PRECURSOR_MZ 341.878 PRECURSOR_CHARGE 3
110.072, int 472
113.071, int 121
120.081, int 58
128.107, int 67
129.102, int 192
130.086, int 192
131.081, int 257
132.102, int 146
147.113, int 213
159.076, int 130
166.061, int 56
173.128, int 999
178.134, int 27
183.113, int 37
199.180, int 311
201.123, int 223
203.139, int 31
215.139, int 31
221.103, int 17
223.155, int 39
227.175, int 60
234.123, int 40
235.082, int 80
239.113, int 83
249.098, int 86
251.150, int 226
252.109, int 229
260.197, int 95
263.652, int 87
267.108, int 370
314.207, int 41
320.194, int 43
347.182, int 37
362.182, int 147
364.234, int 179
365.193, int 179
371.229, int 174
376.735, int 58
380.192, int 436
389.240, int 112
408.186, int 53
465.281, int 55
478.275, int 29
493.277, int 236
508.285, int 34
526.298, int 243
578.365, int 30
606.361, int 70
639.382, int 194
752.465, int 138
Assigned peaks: y1 147.113; y2 260.197; y3 389.240; y4 526.298; y4++ 263.652; y5 639.382; y5++ 320.194; y6 752.465; y6++ 376.735; b2 159.076; y1-H2O 129.102; y1-NH3 130.086; y3-H2O 371.229; y4-H2O 508.285; a2 131.081; internal SLL 314.207; internal LHE-H2O 362.182; internal LLH 364.234; internal LHE 380.192; internal LLHE 493.277; immonium H 110.072
Leading candidate: ASLLLHELK (near certain, 99%)
PTMs: none; Molecular formula: C47H82N12O13; Intensity explained: 49%; Bonds covered: 7 of 8; Protein match: Cell division protein Ftn2 (Synpcc7942_1943, Q93AK0); Protein's organism: Synechococcus elongatus; Measured neutral mass: 1022.612 Da

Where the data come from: The sample was obtained from Synechococcus elongatus PCC 7942 = FACHB-805. Recorded for this sample: strain: PCC 7942; material: isolated thylakoid membranes; genotype: wild type; medium: BG11; treatment: growth light (40 µmol photons m-2 s-1); time: 14 days. The proteins had been digested by trypsin. The mass spectrometer was Q Exactive.